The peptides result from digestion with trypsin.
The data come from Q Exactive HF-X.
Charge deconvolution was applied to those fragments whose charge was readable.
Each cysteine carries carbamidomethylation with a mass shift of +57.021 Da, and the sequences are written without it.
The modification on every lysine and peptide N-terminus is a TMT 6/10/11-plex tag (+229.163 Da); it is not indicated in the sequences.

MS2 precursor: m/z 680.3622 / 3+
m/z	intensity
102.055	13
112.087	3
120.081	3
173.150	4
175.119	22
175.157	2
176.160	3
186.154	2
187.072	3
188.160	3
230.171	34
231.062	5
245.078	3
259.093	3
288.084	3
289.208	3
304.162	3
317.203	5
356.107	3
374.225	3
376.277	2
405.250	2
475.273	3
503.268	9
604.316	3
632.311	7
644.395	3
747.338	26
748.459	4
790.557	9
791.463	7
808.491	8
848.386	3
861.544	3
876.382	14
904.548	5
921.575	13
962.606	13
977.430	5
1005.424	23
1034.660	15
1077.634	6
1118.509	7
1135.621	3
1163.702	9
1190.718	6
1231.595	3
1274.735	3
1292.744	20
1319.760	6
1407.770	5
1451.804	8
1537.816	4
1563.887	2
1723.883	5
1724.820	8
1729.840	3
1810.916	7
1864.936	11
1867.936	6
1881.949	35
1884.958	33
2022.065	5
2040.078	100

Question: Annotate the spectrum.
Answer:
175.119 y1 +R
304.162 y2 +E
808.491 y4 +FK
921.575 y5 +L
1034.660 y6 +I
1163.702 y7 +E
1292.744 y8 +E
1407.770 y9 +D
317.203 b1 +S
374.225 b2 +G
503.268 b3 +E
632.311 b4 +E
747.338 b5 +D
876.382 b6 +E
1005.424 b7 +E
1118.509 b8 +I
1231.595 b9 +L
644.395 y3-NH3
791.463 y4-NH3
904.548 y5-NH3
1274.735 y8-H2O
289.208 a1
475.273 a3
604.316 a4
848.386 a6
977.430 a7
102.055 immonium E
112.087 immonium R-NH3
120.081 immonium F
230.171 tag ion

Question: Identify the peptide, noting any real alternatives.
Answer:
- SGEEDEEILFKER (confidence 99%)

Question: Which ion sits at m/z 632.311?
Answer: m/z 632.311 is assigned as b4, that is, the first 4 residues (SGEE), charge 1+.

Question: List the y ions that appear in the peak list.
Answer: y1, y2, y4, y5, y6, y7, y8 and y9.

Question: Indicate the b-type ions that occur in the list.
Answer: b1, b2, b3, b4, b5, b6, b7, b8 and b9.

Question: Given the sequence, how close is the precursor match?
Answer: The calculated m/z equals 680.3614; accordingly, the error equals +1.1 ppm.